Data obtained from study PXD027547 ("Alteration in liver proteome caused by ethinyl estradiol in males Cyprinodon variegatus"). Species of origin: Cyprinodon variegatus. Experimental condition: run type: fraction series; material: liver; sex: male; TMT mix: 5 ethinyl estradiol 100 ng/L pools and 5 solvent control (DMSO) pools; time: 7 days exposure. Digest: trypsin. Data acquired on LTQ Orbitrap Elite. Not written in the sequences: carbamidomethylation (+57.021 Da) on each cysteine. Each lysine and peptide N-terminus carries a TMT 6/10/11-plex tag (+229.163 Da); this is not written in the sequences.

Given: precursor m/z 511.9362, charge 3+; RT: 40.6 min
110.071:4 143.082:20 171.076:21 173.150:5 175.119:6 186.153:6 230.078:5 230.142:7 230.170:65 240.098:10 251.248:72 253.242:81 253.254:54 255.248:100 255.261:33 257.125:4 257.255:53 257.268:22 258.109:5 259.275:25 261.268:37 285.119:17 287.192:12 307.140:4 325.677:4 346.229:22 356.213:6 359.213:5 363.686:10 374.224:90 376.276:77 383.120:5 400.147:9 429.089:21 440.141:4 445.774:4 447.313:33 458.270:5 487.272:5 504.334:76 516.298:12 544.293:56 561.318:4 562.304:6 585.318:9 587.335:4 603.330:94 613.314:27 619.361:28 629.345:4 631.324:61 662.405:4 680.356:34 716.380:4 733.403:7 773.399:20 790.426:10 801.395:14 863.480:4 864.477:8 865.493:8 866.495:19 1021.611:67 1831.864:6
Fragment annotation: 376.276 is y1 +K, 447.313 is y2 +A, 504.334 is y3 +G, 619.361 is y4 +D, 733.403 is y5 +N, 790.426 is y6 +G, 287.192 is b1 +G, 374.224 is b2 +S, 487.272 is b3 +P[+15.9949], 544.293 is b4 +G, 631.324 is b5 +S, 801.395 is b7 +P[+15.9949]G, 716.380 is y5-NH3, 773.399 is y6-NH3, 356.213 is b2-H2O, 613.314 is b5-H2O, 346.229 is a2, 516.298 is a4, 603.330 is a5, 240.098 is int(SP[+15.9949]G-H2O), 258.109 is int(SP[+15.9949]G), 285.119 is int(P[+15.9949]GN), 400.147 is int(P[+15.9949]GND), 230.170 is intact tag
Call: GSP[+15.9949]GSP[+15.9949]GNDGAK
Chance of being right: 90%
Mods: oxidation on P3 and oxidation on P6
Molecular formula: C57[13C]8H106N16[15N]2O24
Calculated monoisotopic mass: 1532.7836 Da
Error: +2.0 ppm
Matched intensity: 49%
Bond coverage: 11 of 11
Order not shown by the fragments: none